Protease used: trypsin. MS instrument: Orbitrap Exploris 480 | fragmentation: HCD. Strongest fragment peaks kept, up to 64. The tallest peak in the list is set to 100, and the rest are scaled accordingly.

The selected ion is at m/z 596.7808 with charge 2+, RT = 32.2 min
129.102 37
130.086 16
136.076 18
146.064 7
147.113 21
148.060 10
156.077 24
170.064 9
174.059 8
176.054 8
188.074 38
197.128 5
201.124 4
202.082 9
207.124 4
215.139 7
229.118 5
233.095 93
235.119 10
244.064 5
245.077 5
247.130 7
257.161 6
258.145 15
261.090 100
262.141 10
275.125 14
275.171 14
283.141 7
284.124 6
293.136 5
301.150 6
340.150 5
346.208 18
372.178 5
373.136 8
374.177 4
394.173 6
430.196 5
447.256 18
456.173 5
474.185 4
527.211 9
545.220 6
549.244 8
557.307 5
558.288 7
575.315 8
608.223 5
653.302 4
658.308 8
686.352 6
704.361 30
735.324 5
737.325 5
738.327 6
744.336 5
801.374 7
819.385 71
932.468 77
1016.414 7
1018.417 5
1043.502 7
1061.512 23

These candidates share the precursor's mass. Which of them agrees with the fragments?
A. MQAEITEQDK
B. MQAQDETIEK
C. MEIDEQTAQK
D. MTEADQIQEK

Answer: C

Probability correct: 0.99
Fragment annotation:
mz,ion
129.102,y1-18
130.086,y1-17
147.113,y1
201.124,internal ID-28
229.118,internal ID
233.095,a2
245.077,internal DE
257.161,y2-18
258.145,y2-17
261.090,b2
275.171,y2
283.141,internal QTA-18
301.150,internal QTA
346.208,y3
373.136,internal DEQ
374.177,b3
430.196,internal EQTA
447.256,y4
474.185,internal DEQT
557.307,y5-18
558.288,y5-17
575.315,y5
686.352,y6-18
704.361,y6
801.374,y7-18
819.385,y7
932.468,y8
1043.502,y9-18
1061.512,y9